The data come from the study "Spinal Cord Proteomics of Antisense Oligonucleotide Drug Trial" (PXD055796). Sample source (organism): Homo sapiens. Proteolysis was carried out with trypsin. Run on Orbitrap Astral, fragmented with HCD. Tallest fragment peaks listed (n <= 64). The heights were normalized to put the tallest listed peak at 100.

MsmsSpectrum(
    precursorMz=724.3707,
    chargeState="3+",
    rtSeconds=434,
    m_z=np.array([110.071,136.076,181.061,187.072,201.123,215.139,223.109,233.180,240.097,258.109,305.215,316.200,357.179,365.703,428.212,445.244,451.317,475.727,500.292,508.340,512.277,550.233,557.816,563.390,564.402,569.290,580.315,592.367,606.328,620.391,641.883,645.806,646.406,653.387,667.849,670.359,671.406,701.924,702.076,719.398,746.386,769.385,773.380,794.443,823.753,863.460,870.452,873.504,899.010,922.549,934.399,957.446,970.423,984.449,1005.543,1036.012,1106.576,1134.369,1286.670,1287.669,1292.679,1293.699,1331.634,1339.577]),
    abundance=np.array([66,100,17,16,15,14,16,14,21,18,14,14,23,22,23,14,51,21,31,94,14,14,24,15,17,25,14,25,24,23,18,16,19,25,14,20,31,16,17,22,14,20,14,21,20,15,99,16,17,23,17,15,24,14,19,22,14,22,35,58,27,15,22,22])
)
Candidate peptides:
  [TMTpro]-SISYDLDGEESYGK[TMTpro] [90%]
Precursor mass error: -1.1 ppm
Backbone bonds with an ion: 5 of 13
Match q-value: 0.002
Protein's organism: Homo sapiens
Measured neutral mass: 2170.090 Da
Stretches of unproven order: S1-S3, Y4-D5, L6-S11
Peak labels:
m/z 136.076: Y immonium
m/z 305.215: intact tag
m/z 451.317: y1
m/z 508.340: y2
m/z 592.367: b3
m/z 671.406: y3
m/z 870.452: b5